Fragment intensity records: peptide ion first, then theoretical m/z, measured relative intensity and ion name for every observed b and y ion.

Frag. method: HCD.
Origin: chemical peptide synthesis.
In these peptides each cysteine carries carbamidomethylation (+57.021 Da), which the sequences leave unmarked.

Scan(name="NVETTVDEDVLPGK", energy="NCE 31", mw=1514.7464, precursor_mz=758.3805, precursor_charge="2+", x=[147.113, 204.134, 214.119, 301.187, 343.161, 414.271, 444.209, 486.256, 513.340, 545.257, 644.325, 757.409, 872.436, 971.504, 1072.552, 1173.600, 1302.642], i=[112, 114, 418, 999, 224, 203, 50, 23, 33, 22, 31, 76, 168, 114, 107, 129, 164], ann=["y1", "y2", "b2", "y3", "b3", "y4", "b4", "y9 2+", "y5", "b5", "b6", "y7", "y8", "y9", "y10", "y11", "y12"])

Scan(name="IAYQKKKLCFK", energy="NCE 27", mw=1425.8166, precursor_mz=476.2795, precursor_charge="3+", x=[147.113, 185.128, 294.181, 348.192, 348.199, 412.247, 430.771, 454.212, 540.323, 567.296, 604.345, 621.855, 640.863, 657.374, 695.391, 823.486, 860.535, 951.581, 1079.639], i=[11, 71, 12, 8, 8, 11, 7, 16, 38, 27, 11, 594, 10, 999, 31, 39, 5, 30, 5], ann=["y1", "b2", "y2", "b3", "y5 2+", "y6 2+", "b7 2+", "y3", "y8 2+", "y4", "b5", "y9 2+", "b10 2+", "y10 2+", "y5", "y6", "b7", "y7", "y8"])

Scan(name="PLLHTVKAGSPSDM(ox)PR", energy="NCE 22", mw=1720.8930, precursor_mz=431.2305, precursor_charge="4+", x=[175.119, 211.144, 267.621, 272.172, 335.534, 359.663, 367.885, 396.896, 419.207, 435.238, 484.250, 502.798, 531.256, 534.234, 542.287, 621.266, 652.354], i=[170, 102, 126, 481, 116, 543, 720, 437, 455, 498, 261, 646, 119, 999, 340, 561, 405], ann=["y1", "b2", "y4 2+", "y2", "b10 3+", "y6 2+", "b11 3+", "b12 3+", "y3", "b13 3+", "b14 3+", "b10 2+", "y10 2+", "y4", "y15 3+", "y5", "b13 2+"])

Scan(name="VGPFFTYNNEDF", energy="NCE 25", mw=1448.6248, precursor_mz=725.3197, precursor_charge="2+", x=[166.086, 254.150, 281.113, 401.218, 524.199, 548.287, 638.242, 649.334, 801.305, 812.398, 902.353, 926.441, 1040.484, 1049.421, 1169.526, 1284.553], i=[999, 116, 686, 183, 86, 521, 188, 205, 163, 235, 153, 69, 91, 100, 330, 584], ann=["y1", "b3", "y2", "b4", "y4", "b5", "y5", "b6", "y6", "b7", "y7", "b8", "b9", "y8", "b10", "b11"])

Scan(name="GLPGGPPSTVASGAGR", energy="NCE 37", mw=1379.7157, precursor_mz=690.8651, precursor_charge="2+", x=[171.113, 175.119, 232.140, 268.166, 303.178, 360.199, 382.208, 447.231, 451.738, 500.265, 518.268, 528.775, 557.286, 605.812, 617.337, 718.384, 764.394, 805.416, 902.469, 999.522, 1056.543, 1113.565, 1210.617], i=[21, 34, 29, 4, 13, 57, 23, 114, 145, 919, 272, 31, 4, 354, 175, 195, 6, 264, 999, 274, 211, 424, 119], ann=["b2", "y1", "y2", "b3", "y3", "y4", "b5", "y5", "y10 2+", "y11 2+", "y6", "y12 2+", "y13 2+", "y14 2+", "y7", "y8", "b9", "y9", "y10", "y11", "y12", "y13", "y14"])

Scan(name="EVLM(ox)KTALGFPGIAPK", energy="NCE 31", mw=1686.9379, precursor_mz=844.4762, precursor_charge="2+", x=[147.113, 229.118, 244.166, 315.203, 342.202, 485.308, 489.238, 582.361, 600.361, 617.333, 673.879, 718.380, 729.429, 730.421, 771.423, 786.451, 789.417, 899.535, 902.502, 970.572, 1071.620, 1106.591, 1199.715, 1260.666, 1346.750, 1444.787], i=[378, 334, 999, 474, 242, 45, 85, 697, 85, 38, 93, 76, 113, 128, 108, 461, 72, 220, 53, 332, 544, 106, 278, 55, 46, 56], ann=["y1", "b2", "y2", "y3", "b3", "y5", "b4", "y6", "y12 2+", "b5", "y13 2+", "b6", "y7", "y14 2+", "b15 2+", "y8", "b7", "y9", "b8", "y10", "y11", "b10", "y12", "b12", "y13", "b14"])

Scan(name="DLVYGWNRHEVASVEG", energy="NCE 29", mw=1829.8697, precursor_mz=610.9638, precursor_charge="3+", x=[205.082, 229.118, 328.187, 502.751, 571.281, 635.802, 685.336, 720.855, 752.352, 764.371, 801.887, 813.905, 878.426], i=[108, 517, 230, 103, 111, 363, 286, 560, 81, 999, 80, 139, 218], ann=["y2", "b2", "b3", "b8 2+", "b9 2+", "b10 2+", "b11 2+", "b12 2+", "y13 2+", "b13 2+", "y14 2+", "b14 2+", "b15 2+"])